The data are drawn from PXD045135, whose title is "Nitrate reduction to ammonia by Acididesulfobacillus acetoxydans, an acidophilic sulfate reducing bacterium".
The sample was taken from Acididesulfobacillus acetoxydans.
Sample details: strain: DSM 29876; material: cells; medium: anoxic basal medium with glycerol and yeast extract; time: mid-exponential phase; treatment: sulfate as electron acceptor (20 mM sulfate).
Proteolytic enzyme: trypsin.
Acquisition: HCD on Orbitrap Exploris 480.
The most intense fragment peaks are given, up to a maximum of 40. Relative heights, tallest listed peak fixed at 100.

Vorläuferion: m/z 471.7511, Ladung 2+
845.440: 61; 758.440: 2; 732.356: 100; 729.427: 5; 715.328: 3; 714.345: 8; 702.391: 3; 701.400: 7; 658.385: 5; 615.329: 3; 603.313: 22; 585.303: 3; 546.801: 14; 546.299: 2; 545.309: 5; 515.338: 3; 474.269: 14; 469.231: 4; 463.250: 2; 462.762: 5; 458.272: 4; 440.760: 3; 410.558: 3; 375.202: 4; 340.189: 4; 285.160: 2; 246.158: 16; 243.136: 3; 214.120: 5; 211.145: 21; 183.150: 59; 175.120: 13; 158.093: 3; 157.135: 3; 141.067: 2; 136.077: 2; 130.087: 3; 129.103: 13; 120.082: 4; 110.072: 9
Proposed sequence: PLEEVEAR 0.99
Mods: none
Mass error: +6.2 ppm
Intensity explained: 75%
Bonds covered: 7 of 7
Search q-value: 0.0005
From protein: 50S ribosomal protein L30e-like (DEACI_0605, A0A8S0W6L9)
Location: 73-80
Precursor neutral mass: 941.488 Da
Explained peaks: y1-NH3 at 158.093, y1 at 175.120, a2 at 183.150, b2 at 211.145, int(LE) at 243.136, y2 at 246.158, b3 at 340.189, y3 at 375.202, b4 at 469.231, y4 at 474.269, y5-H2O at 585.303, y5 at 603.313, y6-H2O at 714.345, y6-NH3 at 715.328, y6 at 732.356, y7 at 845.440